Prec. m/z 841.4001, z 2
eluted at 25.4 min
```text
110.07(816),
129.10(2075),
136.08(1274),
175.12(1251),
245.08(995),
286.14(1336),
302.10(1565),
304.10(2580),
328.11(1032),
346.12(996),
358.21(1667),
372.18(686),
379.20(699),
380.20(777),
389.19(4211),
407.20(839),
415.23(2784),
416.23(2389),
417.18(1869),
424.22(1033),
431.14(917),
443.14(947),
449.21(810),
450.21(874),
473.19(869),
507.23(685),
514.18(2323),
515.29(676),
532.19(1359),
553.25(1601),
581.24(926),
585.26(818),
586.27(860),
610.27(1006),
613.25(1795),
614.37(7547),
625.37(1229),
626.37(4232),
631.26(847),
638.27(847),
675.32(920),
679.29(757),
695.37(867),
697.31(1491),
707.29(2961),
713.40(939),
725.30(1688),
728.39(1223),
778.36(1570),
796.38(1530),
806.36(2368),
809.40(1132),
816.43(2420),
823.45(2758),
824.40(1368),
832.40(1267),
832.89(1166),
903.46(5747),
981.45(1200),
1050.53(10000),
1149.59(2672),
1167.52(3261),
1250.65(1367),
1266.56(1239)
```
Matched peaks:
mz,ion
175.12,y1 +R
809.40,y6
981.45,y8 +GD
1167.52,y10 +GE
515.29,b5
1266.56,b12
675.32,y12-H2O++
832.40,precursor-H2O++
832.89,precursor-NH3++
Matches:
1) KGETVGEGDMFDLQR - fairly confident, 90%
Modified residues: none | Chemical formula: C70H112N20O26S | Calculated mass: 1680.7777 Da | Precursor error: +4.7 ppm | Matched intensity: 11% | Bond coverage: 5 of 14 | Precursor neutral mass: 1680.786 Da | Residues the ladder does not order: K1-V5, G6-E7, G8-D9, M10-D12, L13-Q14
Likely also present: ADDETVFSSDPVATAR/2 at m/z 840.89, with b3 302.10, b4 431.14, b5 532.19, y6 614.37, b6 631.26, y8 816.43, y9 903.46, y10 1050.53, y11 1149.59, y12 1250.65

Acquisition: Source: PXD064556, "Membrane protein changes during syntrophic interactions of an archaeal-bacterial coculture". The study's record names Nitratidesulfovibrio vulgaris str. Hildenborough and Methanococcus maripaludis S2. Enzymatic digestion was performed using trypsin. The peptide ions were fragmented by HCD; the mass spectrometer was Orbitrap Exploris 480.